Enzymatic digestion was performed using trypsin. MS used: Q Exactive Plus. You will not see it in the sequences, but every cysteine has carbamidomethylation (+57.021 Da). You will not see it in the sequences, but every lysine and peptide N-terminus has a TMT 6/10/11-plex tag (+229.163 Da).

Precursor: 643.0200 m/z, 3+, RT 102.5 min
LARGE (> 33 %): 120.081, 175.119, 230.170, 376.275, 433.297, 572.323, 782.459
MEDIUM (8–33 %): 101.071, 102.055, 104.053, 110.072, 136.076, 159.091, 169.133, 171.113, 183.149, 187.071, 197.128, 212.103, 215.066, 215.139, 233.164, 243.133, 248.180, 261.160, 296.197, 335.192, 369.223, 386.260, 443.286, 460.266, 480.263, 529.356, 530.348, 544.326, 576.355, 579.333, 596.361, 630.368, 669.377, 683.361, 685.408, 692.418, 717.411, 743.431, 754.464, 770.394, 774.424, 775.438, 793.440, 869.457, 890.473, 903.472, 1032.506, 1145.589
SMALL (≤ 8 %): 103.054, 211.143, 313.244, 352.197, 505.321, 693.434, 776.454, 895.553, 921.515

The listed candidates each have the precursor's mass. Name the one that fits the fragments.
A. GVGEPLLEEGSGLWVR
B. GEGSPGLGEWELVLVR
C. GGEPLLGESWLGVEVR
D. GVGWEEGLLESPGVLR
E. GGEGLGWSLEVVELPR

Option A.

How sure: very high, 99%
Peak annotations:
m/z 175.119: y1
m/z 460.266: y3
m/z 630.368: y5
m/z 717.411: y6
m/z 774.424: y7
m/z 903.472: y8
m/z 1032.506: y9
m/z 1145.589: y10
m/z 386.260: b2
m/z 443.286: b3
m/z 572.323: b4
m/z 669.377: b5
m/z 782.459: b6
m/z 895.553: b7
m/z 544.326: a4
m/z 754.464: a6
m/z 102.055: immonium E
m/z 159.091: immonium W
m/z 230.170: tag ion